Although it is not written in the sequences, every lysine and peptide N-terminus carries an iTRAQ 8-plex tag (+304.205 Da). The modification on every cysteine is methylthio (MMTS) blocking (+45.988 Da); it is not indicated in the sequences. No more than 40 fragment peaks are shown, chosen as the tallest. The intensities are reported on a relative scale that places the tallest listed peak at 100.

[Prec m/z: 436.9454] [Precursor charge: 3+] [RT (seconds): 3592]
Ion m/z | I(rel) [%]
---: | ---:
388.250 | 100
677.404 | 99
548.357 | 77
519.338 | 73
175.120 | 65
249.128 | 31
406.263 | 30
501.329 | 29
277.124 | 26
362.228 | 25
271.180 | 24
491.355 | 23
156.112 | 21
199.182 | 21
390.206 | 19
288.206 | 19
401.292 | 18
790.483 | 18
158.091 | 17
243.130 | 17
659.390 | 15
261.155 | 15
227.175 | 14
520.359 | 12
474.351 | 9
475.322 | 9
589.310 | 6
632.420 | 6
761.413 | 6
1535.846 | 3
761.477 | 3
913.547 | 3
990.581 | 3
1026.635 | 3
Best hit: TLIEFLLR (0.99)
PTMs: only the fixed ones
Precursor mass error: +1.8 ppm
Share of listed intensity explained: 66%
Cleavages seen: 7 of 7
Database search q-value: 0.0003
Taxon: Homo sapiens
Observed mass: 1307.814 Da
Stretches of unproven order: none
Explained peaks: y1 = 175.120 | y2 = 288.206 | y3 = 401.292 | y4 = 548.357 | y5 = 677.404 | y6 = 790.483 | b1 = 406.263 | b2 = 519.338 | b3 = 632.420 | b4 = 761.477 | y1-NH3 = 158.091 | y2-NH3 = 271.180 | y5-H2O = 659.390 | b2-H2O = 501.329 | a2 = 491.355 | int(LI-CO) = 199.182 | int(LI) = 227.175 | int(IEF) = 390.206

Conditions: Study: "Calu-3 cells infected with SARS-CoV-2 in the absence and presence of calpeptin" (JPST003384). Source organism: Homo sapiens. Sample conditions: strain: Calu-3; material: cells. Enzyme: trypsin. Which instrument? TripleTOF 5600.